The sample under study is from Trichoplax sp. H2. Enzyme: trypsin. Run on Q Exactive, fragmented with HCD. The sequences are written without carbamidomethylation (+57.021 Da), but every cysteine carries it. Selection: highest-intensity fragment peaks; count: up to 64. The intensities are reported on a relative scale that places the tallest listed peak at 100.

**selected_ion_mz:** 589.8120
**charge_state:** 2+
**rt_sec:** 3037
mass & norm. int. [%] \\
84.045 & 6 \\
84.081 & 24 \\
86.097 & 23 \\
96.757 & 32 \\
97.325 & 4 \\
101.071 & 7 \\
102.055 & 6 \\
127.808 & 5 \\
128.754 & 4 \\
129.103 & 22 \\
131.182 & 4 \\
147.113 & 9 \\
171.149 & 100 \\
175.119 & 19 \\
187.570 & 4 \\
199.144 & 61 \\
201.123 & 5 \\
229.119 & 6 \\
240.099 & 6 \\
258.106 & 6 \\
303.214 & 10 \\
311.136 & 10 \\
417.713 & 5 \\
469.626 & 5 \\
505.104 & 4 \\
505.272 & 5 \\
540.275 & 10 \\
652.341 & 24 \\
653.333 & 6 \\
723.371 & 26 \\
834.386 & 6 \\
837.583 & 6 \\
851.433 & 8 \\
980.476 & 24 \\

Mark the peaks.
147.11 = y1 +K, 303.21 = y2 +R, 505.27 = y4 +SD, 652.34 = y5 +F, 723.37 = y6 +A, 851.43 = y7 +Q, 980.48 = y8 +E, 540.28 = y9^2 +V, 199.14 = b2 +VV, 129.10 = y1-18, 417.71 = y7-17^2, 171.15 = a2, 201.12 = int(VE-28), 229.12 = int(VE), 240.10 = int(EQ-18), 258.11 = int(EQ), 84.05 = imm(E-18), 84.08 = imm(K-17), 101.07 = imm(Q), 102.06 = imm(E)

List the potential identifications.
1. VVEQAFSDRK, secure, 99%

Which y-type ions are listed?
y1, y2, y4, y5, y6, y7, y8 and y9.

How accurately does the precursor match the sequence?
A theoretical m/z of 589.8118 puts the error at +0.3 ppm.

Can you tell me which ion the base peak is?
The ion a2 accounts for m/z 171.149: the first 2 residues (VV), charge 1+, minus CO.